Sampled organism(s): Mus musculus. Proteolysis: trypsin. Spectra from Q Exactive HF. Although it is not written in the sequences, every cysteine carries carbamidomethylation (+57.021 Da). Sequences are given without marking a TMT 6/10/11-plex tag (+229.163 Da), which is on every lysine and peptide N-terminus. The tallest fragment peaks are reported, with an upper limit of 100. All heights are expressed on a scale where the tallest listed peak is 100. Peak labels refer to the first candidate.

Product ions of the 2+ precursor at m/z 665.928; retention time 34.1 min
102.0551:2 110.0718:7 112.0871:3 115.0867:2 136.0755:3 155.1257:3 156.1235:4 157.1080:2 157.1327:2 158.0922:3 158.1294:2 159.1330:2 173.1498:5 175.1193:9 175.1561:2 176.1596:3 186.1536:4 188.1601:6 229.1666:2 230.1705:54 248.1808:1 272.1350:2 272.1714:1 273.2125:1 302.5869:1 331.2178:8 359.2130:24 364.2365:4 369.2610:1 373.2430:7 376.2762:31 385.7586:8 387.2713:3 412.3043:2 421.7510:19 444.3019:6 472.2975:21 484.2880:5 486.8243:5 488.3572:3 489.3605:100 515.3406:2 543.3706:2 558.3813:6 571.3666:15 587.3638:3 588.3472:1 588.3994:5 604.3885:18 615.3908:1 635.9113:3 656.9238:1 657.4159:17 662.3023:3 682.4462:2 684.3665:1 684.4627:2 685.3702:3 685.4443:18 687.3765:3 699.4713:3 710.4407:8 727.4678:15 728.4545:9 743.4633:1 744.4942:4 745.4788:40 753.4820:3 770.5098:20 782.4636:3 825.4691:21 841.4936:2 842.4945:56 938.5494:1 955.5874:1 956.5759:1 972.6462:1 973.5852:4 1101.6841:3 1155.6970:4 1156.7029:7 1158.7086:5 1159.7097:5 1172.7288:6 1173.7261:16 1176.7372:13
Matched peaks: y2 at 489.3605; b5 at 842.4945; intact tag at 230.1705; y1 at 376.2762; b1 at 359.2130; b2 at 472.2975; b5-NH3 at 825.4691; b5^2+ at 421.7510; y3 at 604.3885; precursor-NH3^2+ at 657.4159; b4 at 727.4678; b3 at 571.3666; b4-NH3 at 710.4407; a1 at 331.2178; a2 at 444.3019; internal IVRD at 484.2880; y6^2+ at 486.8243; b4^2+ at 364.2365; y3-NH3 at 587.3638; a4 at 699.4713; immonium R-NH3 at 112.0871; a3 at 543.3706; internal RD at 272.1350; immonium E at 102.0551; b6-NH3 at 938.5494; b6 at 955.5874; internal IVR at 369.2610; precursor-H2O^2+ at 656.9238; y4-NH3 at 743.4633; y6 at 972.6462
Interpretation: EIVRDIK (99%)
Modified residues: only the fixed ones; Chemical formula: C54[13C]8H109N13[15N]2O16; Share of listed intensity explained: 61%; Bond coverage: 6 of 6; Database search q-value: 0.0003; Stretches of unproven order: none